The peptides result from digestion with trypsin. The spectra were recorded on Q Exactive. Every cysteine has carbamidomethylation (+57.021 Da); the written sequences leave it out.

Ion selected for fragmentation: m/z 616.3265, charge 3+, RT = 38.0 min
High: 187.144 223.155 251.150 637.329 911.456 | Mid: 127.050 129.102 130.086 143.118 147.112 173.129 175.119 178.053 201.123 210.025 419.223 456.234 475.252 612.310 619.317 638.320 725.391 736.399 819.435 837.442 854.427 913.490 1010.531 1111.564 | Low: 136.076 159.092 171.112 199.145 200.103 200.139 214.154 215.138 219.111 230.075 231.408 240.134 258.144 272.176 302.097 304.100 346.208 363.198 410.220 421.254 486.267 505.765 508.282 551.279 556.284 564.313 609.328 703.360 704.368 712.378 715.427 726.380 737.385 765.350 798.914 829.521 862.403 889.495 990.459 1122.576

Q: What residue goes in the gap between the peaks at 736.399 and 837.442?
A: The gap equals 101.043 and corresponds to threonine (T), which has a residue mass of 101.048.

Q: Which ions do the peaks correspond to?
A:
* 147.112 = y1 +K
* 346.208 = y3 +AQ
* 475.252 = y4 +E
* 612.310 = y5 +H
* 725.391 = y6 +L
* 363.198 = y6^2
* 854.427 = y7 +E
* 911.456 = y8 +G
* 456.234 = y8^2
* 1010.531 = y9 +V
* 505.765 = y9^2
* 1111.564 = y10 +T
* 556.284 = y10^2
* 798.914 = y15^2
* 251.150 = b2 +HI
* 421.254 = b4 +GL
* 508.282 = b5 +S
* 637.329 = b6 +E
* 736.399 = b7 +V
* 837.442 = b8 +T
* 419.223 = b8^2
* 1122.576 = b11 +VGE
* 129.102 = y1-H2O
* 130.086 = y1-NH3
* 258.144 = y2-NH3
* 619.317 = b6-H2O
* 819.435 = b8-H2O
* 410.220 = b8-H2O^2
* 609.328 = b12-H2O^2
* 223.155 = a2
* 143.118 = internal-IG-CO
* 171.112 = internal-IG
* 173.129 = internal-LS-CO
* 200.103 = internal-AQ
* 201.123 = internal-LS

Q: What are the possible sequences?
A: HIGLSEVTVGELHEAQK
Confidence: 99%

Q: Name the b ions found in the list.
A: b2, b4, b5, b6, b7, b8 and b11.

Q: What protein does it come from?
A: Oxidoreductase (RAM_34040, A0A9R0UBX3), residues 156 to 172.

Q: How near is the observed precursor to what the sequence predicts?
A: The theoretical m/z is 616.3268, which gives an error of -0.4 ppm.

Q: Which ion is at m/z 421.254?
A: The peak at m/z 421.254 is b4: the first 4 residues (HIGL), charge 1+.